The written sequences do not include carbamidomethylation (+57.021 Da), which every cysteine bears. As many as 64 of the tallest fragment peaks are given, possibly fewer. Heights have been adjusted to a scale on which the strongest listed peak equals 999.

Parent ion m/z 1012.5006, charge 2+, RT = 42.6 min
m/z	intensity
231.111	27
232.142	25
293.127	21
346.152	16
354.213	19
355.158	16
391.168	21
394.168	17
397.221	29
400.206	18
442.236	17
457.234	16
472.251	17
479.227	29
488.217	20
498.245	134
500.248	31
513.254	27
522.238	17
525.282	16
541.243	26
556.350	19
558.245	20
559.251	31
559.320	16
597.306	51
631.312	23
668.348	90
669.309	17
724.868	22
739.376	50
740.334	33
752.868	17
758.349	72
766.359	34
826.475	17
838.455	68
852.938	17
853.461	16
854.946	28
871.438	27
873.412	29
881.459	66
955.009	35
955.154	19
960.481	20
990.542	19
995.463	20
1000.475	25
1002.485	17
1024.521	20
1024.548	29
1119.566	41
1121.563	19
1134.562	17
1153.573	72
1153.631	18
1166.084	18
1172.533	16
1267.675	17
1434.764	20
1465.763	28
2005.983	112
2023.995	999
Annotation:
| m/z | ion |
|---|---|
| 232.142 | y2 |
| 498.245 | y4 |
| 597.306 | y5 |
| 668.348 | y6 |
| 838.455 | y8 |
| 1024.521 | y9 |
| 1153.573 | y10 |
| 1465.763 | y13 |
| 852.938 | y16++ |
| 881.459 | y17++ |
| 488.217 | b5 |
| 559.251 | b6 |
| 758.349 | b8 |
| 871.438 | b9 |
| 1000.475 | b10 |
| 724.868 | y13-NH3++ |
| 541.243 | b6-H2O |
| 669.309 | b7-H2O |
| 740.334 | b8-H2O |
| 2023.995 | prec |
| 500.248 | int. AIEW |
Top candidate: DFGPAAQAIEWGIAVHEGR
Match confidence: 0.99
Other possibilities: nothing close
Mods: none | Molecular formula: C91H134N26O27 | Precursor mass error: -2.2 ppm | Explained intensity: 65% | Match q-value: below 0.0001 | Protein match: PiuB-related membrane protein (CCNA_03616, A0A0H3CDU1) | Precursor neutral mass: 2022.987 Da

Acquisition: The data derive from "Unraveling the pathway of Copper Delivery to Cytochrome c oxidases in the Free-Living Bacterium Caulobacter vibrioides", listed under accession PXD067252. Material from Caulobacter vibrioides NA1000 was analysed. Cleaved with trypsin. What were the spectra measured on? timsTOF Pro.